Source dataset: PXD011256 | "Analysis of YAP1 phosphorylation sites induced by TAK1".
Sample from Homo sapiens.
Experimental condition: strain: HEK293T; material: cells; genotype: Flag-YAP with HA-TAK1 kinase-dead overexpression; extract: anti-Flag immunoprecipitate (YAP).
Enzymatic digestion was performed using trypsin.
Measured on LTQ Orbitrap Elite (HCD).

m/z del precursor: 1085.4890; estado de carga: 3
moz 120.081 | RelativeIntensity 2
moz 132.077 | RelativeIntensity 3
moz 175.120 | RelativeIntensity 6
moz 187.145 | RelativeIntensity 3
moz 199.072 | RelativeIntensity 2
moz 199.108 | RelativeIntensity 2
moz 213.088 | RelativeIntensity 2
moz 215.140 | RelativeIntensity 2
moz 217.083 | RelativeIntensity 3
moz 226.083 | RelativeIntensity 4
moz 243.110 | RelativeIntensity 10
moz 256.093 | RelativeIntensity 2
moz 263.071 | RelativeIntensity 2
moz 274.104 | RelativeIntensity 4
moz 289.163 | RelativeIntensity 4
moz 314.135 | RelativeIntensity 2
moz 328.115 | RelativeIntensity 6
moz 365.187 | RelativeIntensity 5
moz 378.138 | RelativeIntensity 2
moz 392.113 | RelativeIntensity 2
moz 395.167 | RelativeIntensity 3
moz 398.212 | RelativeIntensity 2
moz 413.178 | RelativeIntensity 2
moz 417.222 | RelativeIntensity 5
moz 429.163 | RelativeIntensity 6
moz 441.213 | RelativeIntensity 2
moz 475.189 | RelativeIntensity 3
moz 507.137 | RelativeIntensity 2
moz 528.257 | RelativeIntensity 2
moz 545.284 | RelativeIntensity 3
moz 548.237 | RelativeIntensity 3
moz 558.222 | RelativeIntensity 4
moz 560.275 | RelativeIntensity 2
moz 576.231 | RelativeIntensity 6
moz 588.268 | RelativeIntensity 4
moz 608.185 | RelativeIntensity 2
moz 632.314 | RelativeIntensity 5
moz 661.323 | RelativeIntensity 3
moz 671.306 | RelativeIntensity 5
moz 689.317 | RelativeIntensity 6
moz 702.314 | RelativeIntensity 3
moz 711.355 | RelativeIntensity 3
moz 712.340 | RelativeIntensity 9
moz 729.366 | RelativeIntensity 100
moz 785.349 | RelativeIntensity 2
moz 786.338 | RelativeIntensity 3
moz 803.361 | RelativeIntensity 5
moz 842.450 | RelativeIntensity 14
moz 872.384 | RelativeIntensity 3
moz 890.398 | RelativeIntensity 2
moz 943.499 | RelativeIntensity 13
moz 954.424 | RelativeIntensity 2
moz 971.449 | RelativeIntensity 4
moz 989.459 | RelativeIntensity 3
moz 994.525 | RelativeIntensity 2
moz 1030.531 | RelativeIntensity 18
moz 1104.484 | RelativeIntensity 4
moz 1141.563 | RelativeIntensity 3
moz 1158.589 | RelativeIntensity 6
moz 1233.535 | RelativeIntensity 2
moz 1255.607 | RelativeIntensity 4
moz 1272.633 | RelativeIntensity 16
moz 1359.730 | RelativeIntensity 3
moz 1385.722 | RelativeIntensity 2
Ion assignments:
120.081: imm(F)
175.120: y1
187.145: internal TI-CO
199.072: internal DT-H2O
199.108: b2
213.088: internal PD
215.140: internal TI
217.083: internal DT
243.110: internal NQ
256.093: internal DTG-H2O
263.071: internal M[+15.9949]D
274.104: internal DTG
289.163: y2
314.135: b3
328.115: internal PDD
365.187: y6++
392.113: internal DEM[+15.9949]
417.222: y3
429.163: b4
441.213: internal PSQQ
507.137: internal DEM[+15.9949]D
528.257: y4-NH3
545.284: y4
548.237: a5
558.222: b5-H2O
576.231: b5
588.268: internal PDDFL
632.314: y5
661.323: a6
671.306: b6-H2O
689.317: b6
702.314: internal PDDFLN
711.355: y6-H2O
712.340: y6-NH3
729.366: y6
785.349: b7-H2O
786.338: b7-NH3
803.361: b7
842.450: y7
872.384: b8-H2O
890.398: b8
943.499: y8
971.449: b9-H2O
989.459: b9
1030.531: y9
1104.484: b10
1141.563: y10-NH3
1158.589: y10
1233.535: b11
1255.607: y11-NH3
1272.633: y11
1385.722: y12
Proposed sequence: TPDDFLNSVDEM[+15.9949]DTGDTINQSTLPSQQNR (confidence 99%)
Modifications: oxidation on M12
Chemical formula: C132H208N38O56S
Share of listed intensity explained: 92%
Bond coverage: 22 of 28
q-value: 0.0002
Source protein: Transcriptional coactivator YAP1 (YAP1, P46937)
Neutral mass: 3253.445 Da